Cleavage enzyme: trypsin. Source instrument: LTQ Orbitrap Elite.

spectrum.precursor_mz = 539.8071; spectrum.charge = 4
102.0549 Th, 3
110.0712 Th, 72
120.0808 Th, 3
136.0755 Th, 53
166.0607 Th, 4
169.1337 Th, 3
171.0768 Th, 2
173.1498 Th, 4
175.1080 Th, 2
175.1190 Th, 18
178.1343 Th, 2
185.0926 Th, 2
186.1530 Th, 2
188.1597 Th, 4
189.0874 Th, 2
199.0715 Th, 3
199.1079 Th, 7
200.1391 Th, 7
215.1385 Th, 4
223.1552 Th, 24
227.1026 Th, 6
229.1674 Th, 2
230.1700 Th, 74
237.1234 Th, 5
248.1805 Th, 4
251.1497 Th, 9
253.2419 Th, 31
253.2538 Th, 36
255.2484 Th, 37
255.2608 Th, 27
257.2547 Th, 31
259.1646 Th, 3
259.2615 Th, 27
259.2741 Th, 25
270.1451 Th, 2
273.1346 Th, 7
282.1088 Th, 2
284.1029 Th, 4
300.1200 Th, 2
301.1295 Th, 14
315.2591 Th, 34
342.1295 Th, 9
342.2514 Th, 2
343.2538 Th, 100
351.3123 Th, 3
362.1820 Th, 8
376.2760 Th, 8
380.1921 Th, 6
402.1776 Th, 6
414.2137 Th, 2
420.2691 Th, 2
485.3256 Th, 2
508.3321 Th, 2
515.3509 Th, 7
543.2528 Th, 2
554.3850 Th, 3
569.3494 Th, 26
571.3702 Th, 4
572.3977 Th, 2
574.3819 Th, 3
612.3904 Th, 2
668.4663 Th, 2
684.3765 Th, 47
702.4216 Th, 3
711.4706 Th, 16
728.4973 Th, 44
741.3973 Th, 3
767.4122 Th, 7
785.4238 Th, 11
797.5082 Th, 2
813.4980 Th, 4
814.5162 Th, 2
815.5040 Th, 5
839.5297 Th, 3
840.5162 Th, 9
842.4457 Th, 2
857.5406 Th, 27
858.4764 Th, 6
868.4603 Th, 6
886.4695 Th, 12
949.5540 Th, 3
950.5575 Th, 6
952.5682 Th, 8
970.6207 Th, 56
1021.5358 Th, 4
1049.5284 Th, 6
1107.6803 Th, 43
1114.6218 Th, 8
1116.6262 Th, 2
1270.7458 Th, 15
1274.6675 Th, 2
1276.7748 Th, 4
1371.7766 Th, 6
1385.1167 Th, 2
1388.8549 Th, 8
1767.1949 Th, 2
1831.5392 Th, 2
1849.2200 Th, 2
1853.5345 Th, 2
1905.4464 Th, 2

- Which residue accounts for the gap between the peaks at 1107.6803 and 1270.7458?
  Observed difference: 163.0655. Matching residue: tyrosine (Y). Residue mass: 163.0633.

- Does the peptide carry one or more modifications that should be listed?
  Yep: a TMT 6/10/11-plex tag on the N-terminus and a TMT 6/10/11-plex tag on K13.

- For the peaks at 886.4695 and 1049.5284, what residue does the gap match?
  Observed 163.0589, residue mass 163.0633, matched to tyrosine (Y).

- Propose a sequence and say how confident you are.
  * (tmt)-IPEDTTYHIEPVK(tmt)R, probability 0.99

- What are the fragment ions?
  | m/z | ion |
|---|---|
| 102.0549 | Imm-E |
| 110.0712 | Imm-H |
| 136.0755 | Imm-Y |
| 175.1190 | y1 |
| 199.1079 | internal PE-CO |
| 223.1552 | internal HI-CO |
| 227.1026 | internal PE |
| 230.1700 | tag ion |
| 251.1497 | internal HI |
| 273.1346 | internal YH-CO |
| 301.1295 | internal YH |
| 315.2591 | a1 |
| 342.1295 | internal PED |
| 343.2538 | b1 |
| 362.1820 | internal HIE-H2O |
| 380.1921 | internal HIE |
| 402.1776 | internal TYH |
| 414.2137 | internal YHI |
| 420.2691 | y5-H2O 2+ |
| 515.3509 | y2-NH3 |
| 543.2528 | internal YHIE |
| 554.3850 | internal PVK(tmt) |
| 569.3494 | b3 |
| 684.3765 | b4 |
| 711.4706 | y4-NH3 |
| 728.4973 | y4 |
| 767.4122 | b5-H2O |
| 785.4238 | b5 |
| 839.5297 | y5-H2O |
| 840.5162 | y5-NH3 |
| 857.5406 | y5 |
| 858.4764 | a6 |
| 868.4603 | b6-H2O |
| 886.4695 | b6 |
| 970.6207 | y6 |
| 1021.5358 | a7 |
| 1049.5284 | b7 |
| 1107.6803 | y7 |
| 1270.7458 | y8 |

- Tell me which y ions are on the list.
  y1, y4, y5, y6, y7 and y8.